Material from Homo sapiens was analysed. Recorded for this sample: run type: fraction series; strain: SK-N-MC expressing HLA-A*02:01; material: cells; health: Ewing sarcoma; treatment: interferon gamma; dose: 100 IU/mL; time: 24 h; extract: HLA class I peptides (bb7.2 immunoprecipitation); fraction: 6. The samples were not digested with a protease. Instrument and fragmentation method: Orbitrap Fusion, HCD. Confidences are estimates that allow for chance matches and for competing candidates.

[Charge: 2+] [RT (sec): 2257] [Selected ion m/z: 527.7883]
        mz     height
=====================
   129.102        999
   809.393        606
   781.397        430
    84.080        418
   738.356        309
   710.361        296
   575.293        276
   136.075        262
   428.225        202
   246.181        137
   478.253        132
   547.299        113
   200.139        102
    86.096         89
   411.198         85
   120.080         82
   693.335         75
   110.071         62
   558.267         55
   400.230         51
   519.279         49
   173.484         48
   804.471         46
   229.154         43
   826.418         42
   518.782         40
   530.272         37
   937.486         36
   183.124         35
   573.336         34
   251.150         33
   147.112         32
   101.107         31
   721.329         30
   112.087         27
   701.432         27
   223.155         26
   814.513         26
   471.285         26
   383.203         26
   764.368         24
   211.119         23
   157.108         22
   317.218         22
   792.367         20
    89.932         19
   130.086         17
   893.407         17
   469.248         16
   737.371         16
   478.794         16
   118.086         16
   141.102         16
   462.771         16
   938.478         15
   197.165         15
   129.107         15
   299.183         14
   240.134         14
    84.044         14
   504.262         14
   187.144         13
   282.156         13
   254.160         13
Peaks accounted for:
  84.044 Imm-E-H2O
  84.080 Imm-K-NH3
  101.107 Imm-K
  112.087 Imm-R-NH3
  118.086 y1
  120.080 Imm-F
  136.075 Imm-Y
  211.119 b2-NH3
  229.154 y2-NH3
  246.181 y2
  282.156 b3-NH3
  299.183 b3
  317.218 y3
  400.230 a4
  411.198 b4-NH3
  428.225 b4
  469.248 b8^2
  518.782 precursor-H2O^2
  519.279 precursor-NH3^2
  547.299 a5
  558.267 b5-NH3
  575.293 b5
  710.361 a6
  721.329 b6-NH3
  738.356 b6
  781.397 a7
  792.367 b7-NH3
  809.393 b7
  937.486 b8
Candidate: RAAEFYAKV (99%)
Modifications: none
Precursor error: +1.2 ppm
Explained intensity: 63%
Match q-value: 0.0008
Organism: Homo sapiens
Order taken from the database: R1-A3